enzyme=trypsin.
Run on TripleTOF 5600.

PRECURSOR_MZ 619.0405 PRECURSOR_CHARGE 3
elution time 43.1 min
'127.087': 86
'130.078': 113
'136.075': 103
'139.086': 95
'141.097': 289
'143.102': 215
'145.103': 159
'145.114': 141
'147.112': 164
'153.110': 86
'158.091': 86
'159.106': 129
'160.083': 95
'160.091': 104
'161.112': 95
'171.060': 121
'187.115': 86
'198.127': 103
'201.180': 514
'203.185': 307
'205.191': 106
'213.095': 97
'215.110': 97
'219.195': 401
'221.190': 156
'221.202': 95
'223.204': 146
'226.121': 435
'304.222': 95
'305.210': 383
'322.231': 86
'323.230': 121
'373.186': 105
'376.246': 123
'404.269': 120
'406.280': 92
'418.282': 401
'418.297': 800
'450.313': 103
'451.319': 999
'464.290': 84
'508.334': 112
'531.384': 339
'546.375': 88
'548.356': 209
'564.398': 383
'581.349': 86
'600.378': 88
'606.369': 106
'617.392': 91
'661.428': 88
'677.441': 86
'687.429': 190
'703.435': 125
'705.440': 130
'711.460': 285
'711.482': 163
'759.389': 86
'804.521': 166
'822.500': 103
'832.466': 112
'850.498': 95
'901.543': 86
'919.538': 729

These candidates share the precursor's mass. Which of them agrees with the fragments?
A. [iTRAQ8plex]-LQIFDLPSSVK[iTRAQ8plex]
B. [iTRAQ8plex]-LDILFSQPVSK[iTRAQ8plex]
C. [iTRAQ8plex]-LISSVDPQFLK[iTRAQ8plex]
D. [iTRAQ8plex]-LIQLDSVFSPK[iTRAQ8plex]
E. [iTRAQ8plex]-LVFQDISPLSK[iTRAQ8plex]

Answer C: [iTRAQ8plex]-LISSVDPQFLK[iTRAQ8plex]. How many b and y ions does each candidate match? 2 for A, 2 for B, 8 for C, 3 for D and 2 for E.

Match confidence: 0.99
Fragment matches: 305.210 intact tag, 373.186 internal-PQF, 418.297 b1, 451.319 y1, 531.384 b2, 564.398 y2, 687.429 b4-H2O, 705.440 b4, 711.460 y3, 804.521 b5, 822.500 y4-NH3, 901.543 b6-H2O, 919.538 b6